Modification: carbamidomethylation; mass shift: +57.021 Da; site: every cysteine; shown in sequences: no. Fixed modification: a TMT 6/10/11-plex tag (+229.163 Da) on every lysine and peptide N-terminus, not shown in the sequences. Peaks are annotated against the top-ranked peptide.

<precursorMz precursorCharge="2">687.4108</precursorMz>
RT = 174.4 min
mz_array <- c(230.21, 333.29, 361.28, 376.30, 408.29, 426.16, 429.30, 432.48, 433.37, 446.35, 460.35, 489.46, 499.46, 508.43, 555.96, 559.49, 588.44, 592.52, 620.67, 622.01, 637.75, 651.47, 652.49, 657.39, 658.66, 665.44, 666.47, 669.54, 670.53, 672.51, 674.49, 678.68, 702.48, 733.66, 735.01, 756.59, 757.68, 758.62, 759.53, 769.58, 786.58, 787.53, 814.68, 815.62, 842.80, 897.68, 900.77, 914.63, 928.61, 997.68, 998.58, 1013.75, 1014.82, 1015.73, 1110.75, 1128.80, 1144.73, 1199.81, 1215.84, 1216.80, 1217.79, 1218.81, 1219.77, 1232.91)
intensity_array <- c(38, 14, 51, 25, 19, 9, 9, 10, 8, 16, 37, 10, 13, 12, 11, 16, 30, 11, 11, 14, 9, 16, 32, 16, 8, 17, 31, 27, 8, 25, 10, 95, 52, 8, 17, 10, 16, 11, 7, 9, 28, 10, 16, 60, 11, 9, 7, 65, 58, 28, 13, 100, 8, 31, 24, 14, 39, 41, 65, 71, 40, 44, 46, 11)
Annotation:
mz,ion
333.29,a1
361.28,b1
429.30,y4-17
432.48,a2
446.35,y4
460.35,b2
559.49,y5
588.44,b3
672.51,y6
674.49,a4
678.68,p-18(2+)
702.48,b4
769.58,y7-17
786.58,y7
787.53,y7 iso1
815.62,b5
900.77,a6
914.63,y8
928.61,b6
997.68,b7-18
998.58,b7-18 iso1
1013.75,y9
1014.82,y9 iso1
1015.73,b7
1110.75,b8-18
1128.80,b8
1199.81,b9
Likeliest peptide: MVQNLLSLAR [0.99]
Formula: C57[13C]4H109N16[15N]O16S
Calculated monoisotopic mass: 1372.8063 Da
Matched intensity: 53%
Backbone bonds with an ion: 9 of 9
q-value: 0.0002
Protein: Zinc finger BED domain-containing protein 4 (ZBED4, O75132)
Neutral mass: 1372.807 Da

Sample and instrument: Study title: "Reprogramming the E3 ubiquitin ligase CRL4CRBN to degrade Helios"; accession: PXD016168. The origin of the sample is Homo sapiens. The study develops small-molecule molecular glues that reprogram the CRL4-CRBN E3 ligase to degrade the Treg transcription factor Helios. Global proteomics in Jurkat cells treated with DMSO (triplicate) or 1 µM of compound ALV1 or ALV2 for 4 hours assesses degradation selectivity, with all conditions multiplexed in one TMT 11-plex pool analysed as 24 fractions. Experimental condition: run type: fraction series; strain: Jurkat; material: cells; health: T-cell acute lymphoblastic leukemia cell line; time: 4 hours; tmt channels: vehicle (DMSO) x3, ALV1 1 µM, ALV2 1 µM; fraction: 18. Protein digestion was performed with trypsin. Instrument: Orbitrap Fusion Lumos, CID. Fragments were measured at unit resolution, so match them within 0.5 m/z.